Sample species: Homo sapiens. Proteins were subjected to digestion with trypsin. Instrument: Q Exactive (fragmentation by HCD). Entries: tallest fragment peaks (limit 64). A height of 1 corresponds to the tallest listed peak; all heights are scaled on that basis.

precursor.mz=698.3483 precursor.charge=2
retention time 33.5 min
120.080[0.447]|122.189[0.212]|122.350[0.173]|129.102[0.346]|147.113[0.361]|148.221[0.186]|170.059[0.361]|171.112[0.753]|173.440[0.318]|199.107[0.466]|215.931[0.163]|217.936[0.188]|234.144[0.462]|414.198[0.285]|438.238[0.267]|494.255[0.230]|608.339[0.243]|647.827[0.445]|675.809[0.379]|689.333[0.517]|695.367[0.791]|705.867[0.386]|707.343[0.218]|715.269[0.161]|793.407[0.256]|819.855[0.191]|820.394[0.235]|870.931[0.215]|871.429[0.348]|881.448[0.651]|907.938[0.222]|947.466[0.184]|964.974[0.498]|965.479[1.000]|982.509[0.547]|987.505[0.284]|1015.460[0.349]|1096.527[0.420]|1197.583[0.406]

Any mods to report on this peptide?
No modifications to list.

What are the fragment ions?
147.113 y1
234.144 y2
438.238 y4
608.339 y6
695.367 y7
881.448 y8
982.509 y9
1096.527 y10
1197.583 y11
647.827 y12^2+
199.107 b2
414.198 b4
129.102 y1-18
965.479 y9-17
171.112 a2
689.333 p-18^2+
120.080 imm. F

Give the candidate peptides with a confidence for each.
TPTNTWSGLGFSK
How sure: confident, 99%